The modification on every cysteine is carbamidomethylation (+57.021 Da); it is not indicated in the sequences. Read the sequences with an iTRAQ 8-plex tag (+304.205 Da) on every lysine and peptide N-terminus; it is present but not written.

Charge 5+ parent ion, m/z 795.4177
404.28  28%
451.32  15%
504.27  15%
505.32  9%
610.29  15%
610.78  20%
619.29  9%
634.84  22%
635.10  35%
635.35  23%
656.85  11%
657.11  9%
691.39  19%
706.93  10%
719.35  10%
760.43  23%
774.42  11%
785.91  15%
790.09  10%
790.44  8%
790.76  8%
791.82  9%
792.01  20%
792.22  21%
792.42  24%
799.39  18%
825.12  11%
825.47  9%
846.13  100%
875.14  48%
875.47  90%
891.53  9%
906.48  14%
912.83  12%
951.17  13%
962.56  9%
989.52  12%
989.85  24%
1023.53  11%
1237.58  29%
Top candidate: VTGETNTDDLSPAQDAWSRPDIPLHAVAM(+15.99)LK, highly likely, 90%
Chemical formula: C159[13C]14H278N46[15N]2O56S | Monoisotopic mass: 3972.0512 Da | Protein match: Aconitate hydratase B (PHATRDRAFT_26290, B7FUR4) | Taxon: Phaeodactylum tricornutum | Order not fixed by the main ion series: G3-E4, T5-N6, P12-A13, Q14-D21, I22-L30
Matched peaks: {"451.32": "y1", "706.93": "y10(2+)", "790.09": "y18(3+)", "846.13": "y20(3+)", "875.14": "y21(3+)", "912.83": "y22(3+)", "951.17": "y23(3+)", "989.52": "y24(3+)", "404.28": "b1", "505.32": "b2", "691.39": "b4", "906.48": "b6", "1237.58": "b9", "774.42": "b5-H2O", "791.82": "p-H2O(5+)", "792.01": "p-NH3(5+)", "792.22": "p-NH3(5+) M+1", "792.42": "p-NH3(5+) M+2", "875.47": "y21(3+) M+1", "989.85": "y24(3+) M+1"}

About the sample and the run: Species sampled: Phaeodactylum tricornutum. Conditions of this sample: material: cells. Proteins were subjected to digestion with trypsin. Run on LTQ Orbitrap Velos.